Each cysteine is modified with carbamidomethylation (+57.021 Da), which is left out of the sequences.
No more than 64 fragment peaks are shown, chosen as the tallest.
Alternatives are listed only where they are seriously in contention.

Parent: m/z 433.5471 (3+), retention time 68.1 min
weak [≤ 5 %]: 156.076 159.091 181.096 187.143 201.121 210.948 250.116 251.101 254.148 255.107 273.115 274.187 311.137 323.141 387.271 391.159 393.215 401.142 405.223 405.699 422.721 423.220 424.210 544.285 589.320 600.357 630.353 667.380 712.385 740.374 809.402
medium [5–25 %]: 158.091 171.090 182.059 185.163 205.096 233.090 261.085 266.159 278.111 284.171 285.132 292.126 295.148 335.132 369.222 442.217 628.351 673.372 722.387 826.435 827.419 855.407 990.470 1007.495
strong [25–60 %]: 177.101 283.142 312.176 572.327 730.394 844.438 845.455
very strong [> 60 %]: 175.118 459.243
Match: SGFYNGTIFHR (prob. 99%)
PTMs: none; Monoisotopic mass: 1297.6204 Da; Mass error: -0.7 ppm; Matched intensity: 70%; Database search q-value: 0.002; Source protein: Peptidyl-prolyl cis-trans isomerase (ppiA, D8PBF9); Precursor neutral mass: 1297.619 Da; Order not shown by the fragments: S1-F3
Annotation: y1-17 at 158.09, y1 at 175.12, internal GF-28 at 177.10, internal GF at 205.10, internal YN-28 at 250.12, internal YN at 278.11, internal FY-28 at 283.14, internal FH at 285.13, b3 at 292.13, y2-17 at 295.15, internal FY at 311.14, y2 at 312.18, internal YNG at 335.13, y7^2+ at 422.72, y7^2+ M+1 at 423.22, y3-17 at 442.22, y3 at 459.24, y4 at 572.33, y5 at 673.37, y6-18 at 712.39, y6 at 730.39, y7 at 844.44, y8-17 at 990.47, y8 at 1007.50

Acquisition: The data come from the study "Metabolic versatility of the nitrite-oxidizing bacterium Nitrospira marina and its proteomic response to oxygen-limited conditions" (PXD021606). Biological source: Nitrospira marina Nb-295. Digested with trypsin. Analysis was carried out on Q Exactive.